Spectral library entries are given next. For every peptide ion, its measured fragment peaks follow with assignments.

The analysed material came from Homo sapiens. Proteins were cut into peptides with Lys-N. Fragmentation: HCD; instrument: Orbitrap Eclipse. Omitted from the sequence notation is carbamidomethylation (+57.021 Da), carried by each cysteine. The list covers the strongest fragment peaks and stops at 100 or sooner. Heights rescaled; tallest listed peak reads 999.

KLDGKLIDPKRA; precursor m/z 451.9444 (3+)
129.102	843	?
136.076	82	?
185.297	91	?
186.124	151	int. GK
197.164	136	?
200.636	113	?
215.685	88	?
229.026	269	?
236.155	668	y_4^2
373.610	82	?
374.252	96	y_3
400.264	117	?
410.506	80	?
446.267	123	precursor-NH3^3
471.303	999	y_4
499.316	207	?
509.309	116	?
556.823	237	y_10^2
557.305	124	?
586.327	256	y_5
587.341	100	?
613.365	300	y_11^2
655.419	134	b_6
699.413	239	y_6
812.497	291	y_7
883.512	131	?
Estimated confidence: confident, 99%

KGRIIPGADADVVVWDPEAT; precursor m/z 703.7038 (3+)
120.065	393	y_1
120.081	207	?
129.102	300	?
130.050	65	?
130.065	150	?
155.081	52	int. PG
159.091	262	Imm-W
171.149	53	?
173.092	191	y_2-H2O
191.103	203	y_2
199.108	259	int. PE-CO
209.131	48	?
211.581	58	?
213.088	90	int. DP
227.102	639	int. PE
229.029	288	?
284.123	74	?
285.087	94	?
298.140	376	int. PEA
302.111	125	int. WD
342.129	197	int. DPE
399.187	194	y_4-H2O
401.178	161	int. VWD
413.167	78	int. DPEA
417.197	275	y_4
454.765	132	b_9^2
484.252	59	?
490.281	67	b_10^2
527.210	208	int. PGADAD
528.207	69	int. WDPE
539.296	87	?
540.403	89	?
547.799	931	b_11^2
568.393	319	b_5
575.328	81	?
580.794	67	?
583.333	167	?
597.334	969	b_12^2
605.310	74	?
622.354	90	?
632.313	63	?
632.872	181	?
640.370	125	?
646.868	999	b_13^2
676.377	105	?
686.348	89	?
690.878	91	?
696.401	570	b_14^2
697.391	74	?
725.360	85	?
767.948	81	?
782.444	80	?
789.443	97	b_15^2
846.950	434	b_16^2
898.465	76	?
908.537	131	b_9
1094.607	327	?
1193.662	185	b_12
1292.746	194	?
1293.729	123	?
1391.801	171	b_14
Estimated confidence: confident, 99%

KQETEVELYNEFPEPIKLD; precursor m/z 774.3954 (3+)
120.080	760	b_2-H2O^2
129.102	999	?
132.101	132	?
136.076	676	Imm-Y
148.372	61	?
174.794	64	?
183.150	186	int. PI-CO
184.108	81	?
199.107	160	int. PE-CO
211.144	130	int. PI
212.104	180	?
215.139	67	?
226.081	67	int. NE-H2O
227.102	318	int. PE
229.010	143	?
229.042	223	?
229.119	66	y_2-H2O
242.185	138	int. IK
244.093	161	int. NE
245.185	92	?
278.114	152	int. YN
290.243	69	?
324.156	152	int. PEP
325.185	72	?
336.242	59	?
339.239	263	int. PIK
367.056	64	?
375.224	321	y_3
406.228	283	y_7^2
407.152	88	int. YNE
437.235	133	int. PEPI
447.205	70	?
452.324	147	int. PIKL
479.766	75	y_8^2
480.866	70	?
532.026	63	?
565.336	83	int. PEPIK
585.359	712	y_5
616.285	92	b_5
678.422	192	?
682.320	155	b_11^2
696.390	147	y_6-H2O
697.334	76	?
715.362	224	b_6
716.381	97	?
746.375	77	?
768.392	84	precursor-H2O^3
770.370	116	?
806.380	115	?
806.876	137	?
811.455	687	y_7
844.403	536	b_7
889.106	107	?
889.302	129	?
896.464	96	?
903.500	107	?
911.447	93	?
912.435	135	?
915.484	111	?
917.497	86	?
939.483	112	b_8-H2O
940.494	138	?
957.484	589	b_8
958.514	404	y_8
1087.553	94	y_9
1120.549	211	b_9
1201.604	111	y_10
1234.590	83	b_10
1235.581	87	?
1238.655	121	?
1363.645	154	b_11
1364.640	168	b_11 iso1
1365.665	127	?
1510.693	105	b_12
Estimated confidence: fairly confident, 90%

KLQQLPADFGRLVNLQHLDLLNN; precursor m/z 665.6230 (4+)
120.081	93	Imm-F
129.102	229	?
129.113	48	Imm-R
132.286	42	?
133.061	304	y_1
212.066	44	?
213.050	82	?
229.029	292	?
230.077	123	y_2-NH3
247.105	90	y_2
257.124	39	int. QQ
362.014	43	?
595.352	42	?
602.179	45	?
611.383	60	b_5
615.925	43	?
629.300	47	?
643.341	45	?
647.358	106	?
653.699	115	b_17^3
668.846	57	?
669.346	77	?
687.354	67	?
689.324	60	?
689.724	112	?
691.403	80	b_18^3
709.324	54	?
713.344	60	?
724.067	111	?
726.864	38	?
729.737	999	b_19^3
734.425	84	?
737.323	40	?
738.938	77	?
739.147	128	?
758.103	126	?
759.149	67	?
767.428	181	b_20^3
768.111	61	?
776.372	85	?
776.554	92	?
776.743	62	?
776.941	52	?
788.916	182	?
790.773	72	?
790.955	81	b_14^2
791.449	97	?
843.473	92	?
845.455	81	?
847.494	55	b_15^2
848.002	72	b_15^2 iso1
894.503	93	b_8
902.006	76	?
903.524	69	?
911.524	199	b_16^2
1030.569	54	?
1211.617	51	?
2106.153	51	?
Estimated confidence: confident, 99%